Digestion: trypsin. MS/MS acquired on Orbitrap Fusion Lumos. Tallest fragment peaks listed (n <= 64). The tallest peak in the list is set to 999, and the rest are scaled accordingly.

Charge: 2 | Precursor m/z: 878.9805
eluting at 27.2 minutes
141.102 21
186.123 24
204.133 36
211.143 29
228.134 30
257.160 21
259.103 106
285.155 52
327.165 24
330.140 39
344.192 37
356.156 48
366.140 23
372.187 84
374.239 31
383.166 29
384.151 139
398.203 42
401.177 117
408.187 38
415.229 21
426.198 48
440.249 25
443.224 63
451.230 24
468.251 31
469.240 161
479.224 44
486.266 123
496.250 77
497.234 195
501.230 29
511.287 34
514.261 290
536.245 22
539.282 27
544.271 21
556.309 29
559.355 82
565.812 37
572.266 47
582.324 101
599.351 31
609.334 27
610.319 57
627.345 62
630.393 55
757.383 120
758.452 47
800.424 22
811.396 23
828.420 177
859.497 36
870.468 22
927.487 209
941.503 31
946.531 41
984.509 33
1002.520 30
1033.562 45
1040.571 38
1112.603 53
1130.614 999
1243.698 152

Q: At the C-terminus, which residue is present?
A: Lysine, symbol K.

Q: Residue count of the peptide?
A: Number of residues: 19.

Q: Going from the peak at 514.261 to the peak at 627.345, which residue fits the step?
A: Observed difference: 113.084. Matching residue: leucine or isoleucine (L/I). Residue mass: 113.084.

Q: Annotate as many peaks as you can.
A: y2 +GK 204.133, y4 +AV 374.239, y5 +K[+57.0215] 559.355, y6 +A 630.393, y8 +GA 758.452, y9 +T 859.497, y10 +S 946.531, y11 +S 1033.562, y12 +P 1130.614, y12 2+ 565.812, y13 +I 1243.698, b5 401.177, b6 +I 514.261, b7 +I 627.345, y2-H2O 186.123, y12-H2O 1112.603, b5-H2O 383.166, b5-NH3 384.151, b6-H2O 496.250, b6-NH3 497.234, b7-H2O 609.334, b7-NH3 610.319, a6 486.266, a7 599.351, p-NH3 2+ 870.468, int IP 211.143, int NI 228.134, int AK[+57.0215] 257.160, int SGN 259.103, int GNI 285.155, int ASGN 330.140, int SGNI 372.187, int PSSTGA 501.230

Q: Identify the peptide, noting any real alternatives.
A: AASGNIIPSSTGAAK[+57.0215]AVGK (confidence 0.90)

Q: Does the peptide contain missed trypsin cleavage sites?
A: Count: 0.

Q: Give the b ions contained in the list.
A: b5, b6 and b7.

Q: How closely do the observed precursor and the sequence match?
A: Error -0.8 ppm vs. calculated m/z 878.9812.

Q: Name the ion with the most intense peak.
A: Assignment for m/z 1130.614: y12, i.e. the last 12 residues (PSSTGAAKAVGK), charge 1+.